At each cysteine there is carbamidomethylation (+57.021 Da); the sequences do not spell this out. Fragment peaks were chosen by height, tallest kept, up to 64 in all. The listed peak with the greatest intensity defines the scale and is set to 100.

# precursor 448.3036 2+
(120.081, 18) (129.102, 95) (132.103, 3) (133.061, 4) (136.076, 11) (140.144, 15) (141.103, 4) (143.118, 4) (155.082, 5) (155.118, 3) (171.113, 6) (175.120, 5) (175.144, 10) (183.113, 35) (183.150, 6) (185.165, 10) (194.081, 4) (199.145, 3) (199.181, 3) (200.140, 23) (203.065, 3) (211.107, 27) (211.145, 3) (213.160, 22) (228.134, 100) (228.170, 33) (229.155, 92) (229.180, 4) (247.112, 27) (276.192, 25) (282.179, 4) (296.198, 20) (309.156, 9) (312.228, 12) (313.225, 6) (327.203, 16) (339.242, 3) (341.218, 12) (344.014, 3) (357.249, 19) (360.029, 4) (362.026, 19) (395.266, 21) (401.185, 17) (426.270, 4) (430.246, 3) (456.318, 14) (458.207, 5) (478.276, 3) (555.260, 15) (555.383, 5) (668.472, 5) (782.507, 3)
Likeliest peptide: LNLVVKPL, probability 0.99
Modified residues: none | Elemental formula: C43H78N10O10 | Monoisotopic mass: 894.5902 Da | Error: +2.7 ppm | Matched intensity: 42% | Bond coverage: 7 of 7 | From protein: Ubiquitin-like protein 4A (UBL4A, P11441) | Species: Homo sapiens | Measured neutral mass: 894.593 Da | Cleavage: one end was not made by the enzyme
Peak labels: y1 132.103, a2 200.140, b2-NH3 211.107, y2-H2O 211.145, b2 228.134, y2 229.155, int. LVV 312.228, a3 313.225, int. NLV 327.203, y3-H2O 339.242, b3 341.218, y3 357.249, int. NLVV 426.270, y4 456.318, y5 555.383, y6 668.472, y7 782.507

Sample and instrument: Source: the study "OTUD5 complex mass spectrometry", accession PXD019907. The origin of the sample is Homo sapiens. Experimental condition: strain: Hep3B; material: nuclear extract; genotype: stable Flag-OTUD5 overexpression; treatment: bait: Flag-OTUD5; medium: DMEM with 10% FBS; extract: anti-Flag M2 immunoprecipitation. The peptides result from digestion with trypsin. Run on Q Exactive HF, fragmented with HCD.